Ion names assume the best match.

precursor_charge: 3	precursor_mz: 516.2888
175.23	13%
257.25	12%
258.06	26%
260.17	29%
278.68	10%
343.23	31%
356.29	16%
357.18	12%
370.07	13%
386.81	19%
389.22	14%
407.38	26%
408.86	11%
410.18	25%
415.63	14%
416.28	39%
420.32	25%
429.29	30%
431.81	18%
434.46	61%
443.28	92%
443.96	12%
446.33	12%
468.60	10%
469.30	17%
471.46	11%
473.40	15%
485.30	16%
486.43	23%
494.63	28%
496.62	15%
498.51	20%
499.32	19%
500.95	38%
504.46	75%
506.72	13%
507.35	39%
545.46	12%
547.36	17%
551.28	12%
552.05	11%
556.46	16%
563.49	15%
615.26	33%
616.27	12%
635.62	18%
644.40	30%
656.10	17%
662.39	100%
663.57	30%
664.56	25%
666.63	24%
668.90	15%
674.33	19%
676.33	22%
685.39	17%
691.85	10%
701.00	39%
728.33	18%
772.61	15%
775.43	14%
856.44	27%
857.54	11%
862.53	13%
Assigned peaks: 260.17 [y2+ +IK] | 446.33 [y4+ +SV] | 547.36 [y5+ +T] | 662.39 [y6+ +D] | 775.43 [y7+ +L] | 862.53 [y8+ +S] | 431.81 [y8++] | 485.30 [b4+] | 556.46 [b5+ +A] | 278.68 [b5++] | 685.39 [b6+ +E] | 343.23 [b6++] | 386.81 [b7++ +S] | 443.28 [b8++ +L] | 500.95 [b9++ +D] | 551.28 [b10++ +T] | 644.40 [b12++ +SV] | 701.00 [b13++ +I] | 429.29 [y4-NH3+] | 434.46 [b8-H2O++] | 663.57 [y6+ isotope]
Peptide: SRQIAESLDTSVIK [99%]
Mods: none | Calculated monoisotopic mass: 1545.8362 Da | Bond coverage: 9 of 13 | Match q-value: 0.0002 | Measured neutral mass: 1545.845 Da

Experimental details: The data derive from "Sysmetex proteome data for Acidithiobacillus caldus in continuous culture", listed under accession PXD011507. The sample is from Acidithiobacillus caldus. Sample details: strain: DSM 8584; genome: GCF_000175575.2; setting: axenic continuous culture, 38 °C; medium: Mackintosh basal salt medium with 5 mM potassium tetrathionate, pH 2.0. Protease for the digest: trypsin. Instrument and fragmentation method: LTQ Orbitrap Elite, CID. Low-resolution MS/MS; allow 0.5 m/z on fragment masses.